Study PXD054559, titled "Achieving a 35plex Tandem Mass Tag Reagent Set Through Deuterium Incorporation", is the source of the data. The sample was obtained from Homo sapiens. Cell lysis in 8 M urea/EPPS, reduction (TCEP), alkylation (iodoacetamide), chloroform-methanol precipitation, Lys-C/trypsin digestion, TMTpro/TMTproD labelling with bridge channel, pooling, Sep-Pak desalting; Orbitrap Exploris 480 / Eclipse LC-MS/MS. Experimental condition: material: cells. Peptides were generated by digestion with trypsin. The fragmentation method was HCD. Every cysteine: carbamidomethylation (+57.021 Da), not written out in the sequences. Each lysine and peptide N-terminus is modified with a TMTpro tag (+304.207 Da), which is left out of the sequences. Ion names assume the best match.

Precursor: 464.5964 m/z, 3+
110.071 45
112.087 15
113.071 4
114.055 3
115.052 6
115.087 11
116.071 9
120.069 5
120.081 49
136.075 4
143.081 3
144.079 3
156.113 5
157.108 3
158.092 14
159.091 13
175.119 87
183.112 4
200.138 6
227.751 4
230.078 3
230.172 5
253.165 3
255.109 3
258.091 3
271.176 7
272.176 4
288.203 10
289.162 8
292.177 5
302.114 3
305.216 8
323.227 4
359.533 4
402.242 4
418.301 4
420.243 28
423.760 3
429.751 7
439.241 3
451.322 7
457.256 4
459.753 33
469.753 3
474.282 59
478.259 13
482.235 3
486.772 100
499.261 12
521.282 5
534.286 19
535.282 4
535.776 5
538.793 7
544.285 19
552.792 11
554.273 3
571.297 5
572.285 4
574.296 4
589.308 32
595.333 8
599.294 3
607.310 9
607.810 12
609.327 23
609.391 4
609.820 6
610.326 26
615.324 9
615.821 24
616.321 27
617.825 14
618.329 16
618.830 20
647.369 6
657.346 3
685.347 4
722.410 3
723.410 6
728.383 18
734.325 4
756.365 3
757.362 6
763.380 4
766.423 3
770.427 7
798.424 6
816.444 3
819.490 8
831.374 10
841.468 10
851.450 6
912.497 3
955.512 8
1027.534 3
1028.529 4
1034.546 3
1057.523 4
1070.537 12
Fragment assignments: 486.772 is y7^2, 175.119 is y1, 474.282 is y3, 459.753 is b5^2, 589.308 is y4, 420.243 is b1, 534.286 is b2, 728.383 is y5-17, 112.087 is imm(R-17), 158.092 is y1-17, 478.259 is y7-17^2, 159.091 is imm(W), 499.261 is int(NLRD), 552.792 is b6^2, 288.203 is y2, 841.468 is y6-17, 955.512 is y7-17, 305.216 is tag ion, 429.751 is y6^2, 271.176 is y2-17, 647.369 is b3, 571.297 is y4-18, 457.256 is y3-17, 572.285 is y4-17, 402.242 is b4^2, 302.114 is int(DW), 157.108 is y1-18
Best match: N(deam)NLRDWLR
Confidence: very strong, 99%
PTMs: deamidation on N1
Formula: C55[13C]7H99N17[15N]2O17
Mass error: +2.3 ppm
Cleavages seen: 7 of 7
Order taken from the database: none